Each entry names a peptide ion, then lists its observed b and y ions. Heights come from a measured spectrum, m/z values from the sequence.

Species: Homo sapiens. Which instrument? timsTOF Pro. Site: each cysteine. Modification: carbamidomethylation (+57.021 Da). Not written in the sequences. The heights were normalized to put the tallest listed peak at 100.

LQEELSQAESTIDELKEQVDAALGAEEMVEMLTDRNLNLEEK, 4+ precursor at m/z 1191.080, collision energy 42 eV
371.1925 46 b3
500.2351 9 b4
613.3192 54 b5
828.4098 44 b7
1028.4895 47 b9
1036.5051 64 b18^2
1238.6066 74 y22^2
1475.7522 100 y12

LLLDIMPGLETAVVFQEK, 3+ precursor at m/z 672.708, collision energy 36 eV
227.1754 47 b2
276.1448 10 y4^2
276.1554 28 y2
340.2595 30 b3
375.2133 2 y6^2
404.2140 32 y3
455.2864 44 b4
551.2824 100 y4
568.3705 60 b5
582.3190 9 y10^2
650.3508 78 y5
659.3561 24 y12^2
699.4109 45 b6
724.8763 23 y13^2
749.4192 65 y6
820.4564 78 y7
853.4852 29 b8
921.5040 24 y8
966.5693 13 b9
1050.5466 15 y9
1095.6118 10 b10
1163.6306 12 y10
1196.6595 10 b11
1220.6521 6 y11
1317.7050 12 y12

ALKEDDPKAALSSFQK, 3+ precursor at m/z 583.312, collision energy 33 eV
275.1714 24 y2
422.2398 45 y3
442.2660 67 b4
449.2375 81 b8^2
490.2822 70 y9^2
509.2718 48 y4
538.8086 100 y10^2
557.2930 43 b5
596.3038 20 y5
596.3220 19 y11^2
620.3326 44 b12^2
672.3199 98 b6
709.3879 41 y6
718.3568 83 y13^2
769.3727 57 b7
780.4250 85 y7
782.4043 87 y14^2
851.4622 48 y8
897.4677 28 b8
979.5571 40 y9
1076.6099 38 y10

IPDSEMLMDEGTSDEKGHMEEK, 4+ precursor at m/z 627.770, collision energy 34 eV
326.1711 94 b3
542.2457 61 b5
595.2614 67 y10^2
645.7852 70 y11^2
673.2861 26 b6
673.2974 57 y5
674.2959 83 y12^2
730.3188 50 y6
738.8172 95 y13^2
786.3702 32 b7
796.3307 100 y14^2
858.4138 35 y7
861.8509 57 y15^2
1189.5154 50 y10

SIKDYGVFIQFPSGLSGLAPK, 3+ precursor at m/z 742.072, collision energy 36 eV
315.2027 28 y3
428.2867 27 y4
444.2453 95 b4
455.7371 50 b8^2
463.7689 98 y10^2
512.2791 35 b9^2
537.3031 47 y11^2
576.3084 41 b10^2
601.3324 42 y12^2
607.3086 40 b5
664.3301 18 b6
685.4243 22 y7
742.4457 31 y8
763.3985 30 b7
829.4778 38 y9
910.4669 61 b8
926.5306 100 y10
1012.5462 27 y19^2
1023.5510 28 b9
1073.5990 27 y11
1151.6095 10 b10

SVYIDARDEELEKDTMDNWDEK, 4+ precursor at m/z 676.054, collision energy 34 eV
691.3046 98 y5
806.3315 61 y6
937.3720 61 y7
948.4382 42 b16^2
1038.4197 100 y8
1153.4467 68 y9

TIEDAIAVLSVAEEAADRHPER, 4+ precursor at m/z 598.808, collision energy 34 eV
347.6908 55 y5^2
401.2143 25 y3
405.2043 52 y6^2
440.7228 40 y7^2
459.2086 36 b4
530.2457 41 b5
538.2732 30 y4
540.7627 52 y9^2
605.2840 56 y10^2
640.8026 57 y11^2
690.3367 35 y12^2
694.3743 50 y5
714.3668 38 b7
733.8528 65 y13^2
790.3948 100 y14^2
813.4352 36 b8
839.9290 59 y15^2
875.4476 46 y16^2
951.4755 36 y8
1025.0216 34 y19^2

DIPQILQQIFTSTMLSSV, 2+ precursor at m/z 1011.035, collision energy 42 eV
229.1183 77 b2
536.2748 100 y5
567.3137 53 b5
637.3225 58 y6
680.3978 54 b6
724.3546 73 y7
808.4564 40 b7
825.4022 43 y8
972.4706 39 y9
1049.5990 73 b9
1297.7151 39 b11

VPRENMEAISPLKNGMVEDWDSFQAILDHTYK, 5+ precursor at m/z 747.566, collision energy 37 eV
310.1761 32 y2
411.2238 29 y3
428.7027 18 b7^2
464.2213 37 b8^2
548.2827 34 y4
596.3151 18 b5
618.3246 21 y10^2
661.8406 31 y11^2
663.3097 63 y5
719.3541 27 y12^2
727.3556 35 b6
776.3937 100 y6
790.4167 39 b14^2
812.3937 21 y13^2
818.9274 7 b15^2
856.3982 24 b7
884.4476 22 b16^2
889.4778 27 y7
927.4353 35 b8
933.9819 20 b17^2
934.4285 43 y15^2
960.5149 13 y8
983.9627 28 y16^2
1040.5193 19 b9
1056.0166 33 b19^2
1088.5735 24 y9
1127.5514 22 b10
1235.6418 23 y10
1255.6046 27 y21^2
1322.6740 7 y11

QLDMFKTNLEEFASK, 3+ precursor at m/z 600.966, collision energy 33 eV
234.1448 49 y2
305.1819 54 y3
357.1768 55 b3
452.2504 63 y4
581.2930 34 y5
583.8062 100 y10^2
635.2858 58 b5
657.3405 70 y11^2
675.3239 20 b11^2
710.3356 36 y6
722.8607 68 y12^2
780.3741 14 y13^2
823.4196 85 y7
937.4625 31 y8
1038.5103 33 y9

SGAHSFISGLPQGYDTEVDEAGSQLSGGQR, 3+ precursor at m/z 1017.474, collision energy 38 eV
417.2205 9 y4
504.2525 48 y5
700.3413 71 b7
745.3951 43 y7
787.3734 58 b8
889.4486 100 y9
957.4789 75 b10
960.4857 45 y10
1045.9688 84 b20^2
1047.4722 74 y20^2
1081.4873 71 b21^2

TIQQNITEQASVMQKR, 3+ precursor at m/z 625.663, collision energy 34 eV
303.2139 64 y2
410.2289 96 y7^2
431.2725 74 y3
471.2562 76 b4
562.3130 64 y4
589.3033 78 y10^2
645.8453 52 y11^2
661.3814 80 y5
698.3832 44 b6
702.8668 47 y12^2
748.4134 98 y6
819.4506 36 y7
830.9254 100 y14^2
947.5091 74 y8
1076.5518 47 y9
1177.5994 18 y10
1404.7263 15 y12

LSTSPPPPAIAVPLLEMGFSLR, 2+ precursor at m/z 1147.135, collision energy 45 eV
486.2558 95 b5
583.3086 100 b6
680.3614 64 b7
777.4141 8 b8
839.4080 71 y7
848.4512 11 b9
1162.6289 66 y10
1261.6973 41 y11

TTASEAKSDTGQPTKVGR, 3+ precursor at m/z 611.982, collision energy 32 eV
459.3038 40 y4
490.2144 64 b5
560.3515 51 y5
657.4042 83 y6
672.8651 100 y13^2
688.3204 73 b14^2
780.9025 60 y15^2
785.4628 43 y7
816.4210 90 y16^2
891.4054 58 b9
943.5320 21 y9
992.4531 51 b10
1145.5909 23 y11